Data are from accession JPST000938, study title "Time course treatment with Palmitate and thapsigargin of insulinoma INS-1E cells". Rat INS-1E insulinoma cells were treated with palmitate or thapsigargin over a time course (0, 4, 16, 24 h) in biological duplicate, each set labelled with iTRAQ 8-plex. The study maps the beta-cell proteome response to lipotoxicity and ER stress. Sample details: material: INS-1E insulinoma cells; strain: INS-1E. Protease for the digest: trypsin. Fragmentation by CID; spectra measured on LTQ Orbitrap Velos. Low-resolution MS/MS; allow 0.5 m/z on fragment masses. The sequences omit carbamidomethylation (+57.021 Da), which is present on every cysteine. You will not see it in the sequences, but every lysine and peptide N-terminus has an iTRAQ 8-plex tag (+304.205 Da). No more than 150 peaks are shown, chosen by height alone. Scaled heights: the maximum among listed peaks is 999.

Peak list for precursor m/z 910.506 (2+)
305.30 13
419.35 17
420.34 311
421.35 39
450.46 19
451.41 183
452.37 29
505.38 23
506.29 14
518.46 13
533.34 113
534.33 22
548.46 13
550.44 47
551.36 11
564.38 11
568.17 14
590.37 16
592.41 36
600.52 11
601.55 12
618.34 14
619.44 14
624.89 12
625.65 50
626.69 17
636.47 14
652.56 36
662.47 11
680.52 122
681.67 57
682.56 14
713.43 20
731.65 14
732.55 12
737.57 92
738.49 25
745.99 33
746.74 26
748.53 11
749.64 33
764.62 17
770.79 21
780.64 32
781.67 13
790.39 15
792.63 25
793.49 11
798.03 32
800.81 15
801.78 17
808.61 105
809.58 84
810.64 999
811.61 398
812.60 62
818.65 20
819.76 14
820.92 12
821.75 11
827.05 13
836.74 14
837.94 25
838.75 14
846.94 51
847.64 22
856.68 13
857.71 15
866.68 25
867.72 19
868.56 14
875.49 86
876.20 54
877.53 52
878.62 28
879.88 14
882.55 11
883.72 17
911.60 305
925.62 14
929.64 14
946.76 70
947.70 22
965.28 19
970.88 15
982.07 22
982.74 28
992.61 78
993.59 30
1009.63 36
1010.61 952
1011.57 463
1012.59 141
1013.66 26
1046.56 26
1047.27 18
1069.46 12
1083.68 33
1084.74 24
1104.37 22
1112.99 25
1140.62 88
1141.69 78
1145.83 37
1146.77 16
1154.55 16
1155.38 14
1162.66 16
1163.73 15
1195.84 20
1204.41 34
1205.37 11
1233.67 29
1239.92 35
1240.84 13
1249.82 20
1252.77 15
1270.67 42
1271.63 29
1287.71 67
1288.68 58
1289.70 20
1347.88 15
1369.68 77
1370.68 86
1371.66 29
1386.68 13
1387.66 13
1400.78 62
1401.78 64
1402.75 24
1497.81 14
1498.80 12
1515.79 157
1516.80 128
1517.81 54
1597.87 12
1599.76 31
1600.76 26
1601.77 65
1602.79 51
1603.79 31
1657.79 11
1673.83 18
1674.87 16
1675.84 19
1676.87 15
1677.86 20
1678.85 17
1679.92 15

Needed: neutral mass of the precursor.
Subtract 1.00728 from the m/z and multiply the result by 2: 1818.997 Da.

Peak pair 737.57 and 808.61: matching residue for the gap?
Taking the difference yields 71.04, in agreement with alanine (A), residue mass 71.04.

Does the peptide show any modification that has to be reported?
No modification to report.

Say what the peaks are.
y(1) 451.41
y(2) 550.44
y(4) 810.64
y(7) 1083.68
y(8) 1140.62
y(9) 1287.71
y(10) 1400.78
b(1) 420.34
b(2) 533.34
b(3) 680.52
b(4) 737.57
b(5) 808.61
b(7) 1010.61
b(10) 1369.68
y(4)-H2O 792.63
b(6)-H2O 877.53
b(7)-H2O 992.61
a(2) 505.38
a(3) 652.56
b(1) isotope 421.35
y(1) isotope 452.37
b(2) isotope 534.33
y(2) isotope 551.36
b(3) isotope 681.67
b(4) isotope 738.49
y(4)-H2O isotope 793.49
y(4) isotope 811.61
b(6)-H2O isotope 878.62
b(7)-H2O isotope 993.59
b(7) isotope 1011.57
y(7) isotope 1084.74
y(8) isotope 1141.69
y(9) isotope 1288.68
y(10) isotope 1401.78

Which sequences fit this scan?
DIFGASDPYVK
Posterior probability: 99%

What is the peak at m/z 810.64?
m/z 810.64 represents y(4), namely the last 4 residues (PYVK), charge 1+.

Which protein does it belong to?
HECT-type E3 ubiquitin transferase (Nedd4l, F1LRN8, Rattus norvegicus), residues 36 to 46.

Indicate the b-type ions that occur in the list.
b1, b2, b3, b4, b5, b7 and b10.

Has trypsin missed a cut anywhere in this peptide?
No site was missed.